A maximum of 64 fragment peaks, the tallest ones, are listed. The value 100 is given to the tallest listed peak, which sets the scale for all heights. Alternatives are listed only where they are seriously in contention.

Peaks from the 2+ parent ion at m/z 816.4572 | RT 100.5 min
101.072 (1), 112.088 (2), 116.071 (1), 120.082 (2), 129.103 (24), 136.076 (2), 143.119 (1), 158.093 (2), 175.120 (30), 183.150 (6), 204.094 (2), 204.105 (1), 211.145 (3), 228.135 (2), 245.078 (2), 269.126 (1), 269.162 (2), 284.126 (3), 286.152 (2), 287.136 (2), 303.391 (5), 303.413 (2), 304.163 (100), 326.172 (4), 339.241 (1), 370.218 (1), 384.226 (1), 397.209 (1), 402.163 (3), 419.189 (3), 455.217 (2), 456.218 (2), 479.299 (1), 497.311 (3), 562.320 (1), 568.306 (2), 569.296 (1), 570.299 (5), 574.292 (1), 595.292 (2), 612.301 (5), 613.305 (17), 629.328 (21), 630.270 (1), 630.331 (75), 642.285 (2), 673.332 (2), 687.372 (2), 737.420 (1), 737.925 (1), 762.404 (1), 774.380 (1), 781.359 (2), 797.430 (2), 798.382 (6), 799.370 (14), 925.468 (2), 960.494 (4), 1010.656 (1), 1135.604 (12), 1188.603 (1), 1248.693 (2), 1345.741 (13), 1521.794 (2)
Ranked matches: {"GTKPLPLYAEISASGK": 0.90}
Calculated mass: 1630.8930 Da; Precursor error: +4.2 ppm; Cleavages seen: 7 of 15; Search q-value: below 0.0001; Source protein: GH05406p (mRpS30, Q9VXP3); Organism: Drosophila melanogaster; Measured neutral mass: 1630.900 Da; Order not fixed by the main ion series: G1-T2, P6-L7, A9-E10, I11-K16
Fragment ions:
101.072 1 ?
112.088 2 ?
116.071 1 ?
120.082 2 ?
129.103 24 y1-H2O
136.076 2 imm Y
143.119 1 ?
158.093 2 ?
175.120 30 ?
183.150 6 ?
204.094 2 ?
204.105 1 ?
211.145 3 ?
228.135 2 ?
245.078 2 ?
269.126 1 ?
269.162 2 b3-H2O
284.126 3 ?
286.152 2 ?
287.136 2 ?
303.391 5 ?
303.413 2 ?
304.163 100 ?
326.172 4 ?
339.241 1 ?
370.218 1 ?
384.226 1 b4
397.209 1 ?
402.163 3 ?
419.189 3 ?
455.217 2 ?
456.218 2 ?
479.299 1 b5-H2O
497.311 3 b5
562.320 1 y6
568.306 2 y11^2
569.296 1 ?
570.299 5 ?
574.292 1 ?
595.292 2 ?
612.301 5 ?
613.305 17 ?
629.328 21 ?
630.270 1 ?
630.331 75 ?
642.285 2 ?
673.332 2 ?
687.372 2 ?
737.420 1 y14^2
737.925 1 y14^2 M+1
762.404 1 y8
774.380 1 ?
781.359 2 ?
797.430 2 ?
798.382 6 ?
799.370 14 ?
925.468 2 y9
960.494 4 ?
1010.656 1 ?
1135.604 12 y11
1188.603 1 ?
1248.693 2 y12
1345.741 13 y13
1521.794 2 ?

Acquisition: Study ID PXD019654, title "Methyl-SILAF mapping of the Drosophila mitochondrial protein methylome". Organism(s): Drosophila melanogaster. The sample was digested using trypsin. How were the ions fragmented? By HCD.